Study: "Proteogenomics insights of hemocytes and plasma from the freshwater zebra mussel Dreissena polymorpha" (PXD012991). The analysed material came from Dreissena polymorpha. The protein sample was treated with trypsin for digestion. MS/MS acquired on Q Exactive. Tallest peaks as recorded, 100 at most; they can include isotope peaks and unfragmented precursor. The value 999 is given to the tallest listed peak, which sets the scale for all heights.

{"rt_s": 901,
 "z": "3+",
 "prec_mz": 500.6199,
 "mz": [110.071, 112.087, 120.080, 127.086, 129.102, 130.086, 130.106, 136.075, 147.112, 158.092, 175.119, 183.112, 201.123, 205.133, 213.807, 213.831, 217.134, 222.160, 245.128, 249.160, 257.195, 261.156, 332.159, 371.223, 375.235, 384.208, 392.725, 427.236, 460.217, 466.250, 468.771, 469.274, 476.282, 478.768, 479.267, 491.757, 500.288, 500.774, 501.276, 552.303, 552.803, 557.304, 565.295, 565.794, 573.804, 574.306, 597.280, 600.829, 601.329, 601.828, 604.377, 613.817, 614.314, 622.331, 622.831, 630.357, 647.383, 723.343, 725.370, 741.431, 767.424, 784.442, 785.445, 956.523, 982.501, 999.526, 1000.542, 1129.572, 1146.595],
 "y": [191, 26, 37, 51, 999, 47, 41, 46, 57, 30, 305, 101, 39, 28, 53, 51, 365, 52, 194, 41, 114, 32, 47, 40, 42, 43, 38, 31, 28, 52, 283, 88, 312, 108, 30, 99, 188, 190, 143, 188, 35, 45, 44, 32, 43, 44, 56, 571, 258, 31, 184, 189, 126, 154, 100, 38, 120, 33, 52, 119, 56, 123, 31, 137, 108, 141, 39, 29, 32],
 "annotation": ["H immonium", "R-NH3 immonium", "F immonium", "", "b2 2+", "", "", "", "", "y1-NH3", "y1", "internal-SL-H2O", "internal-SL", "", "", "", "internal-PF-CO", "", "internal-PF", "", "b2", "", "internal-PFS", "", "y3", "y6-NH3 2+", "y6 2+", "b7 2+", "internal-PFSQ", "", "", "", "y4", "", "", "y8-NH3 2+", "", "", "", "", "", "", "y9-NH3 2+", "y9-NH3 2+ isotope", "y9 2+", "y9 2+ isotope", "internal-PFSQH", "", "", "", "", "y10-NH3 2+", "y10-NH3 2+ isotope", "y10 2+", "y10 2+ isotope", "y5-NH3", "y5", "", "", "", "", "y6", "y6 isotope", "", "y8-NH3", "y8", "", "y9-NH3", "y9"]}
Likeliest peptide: KKPFSQHK[+43.0058]TSLR - highly likely
Elemental formula: C66H110N22O18; Calculated mass: 1498.8368 Da; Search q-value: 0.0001; Protein match: Large ribosomal subunit protein eL6 (DPMN_010615, A0A9D4RZ92); Residues: 53-64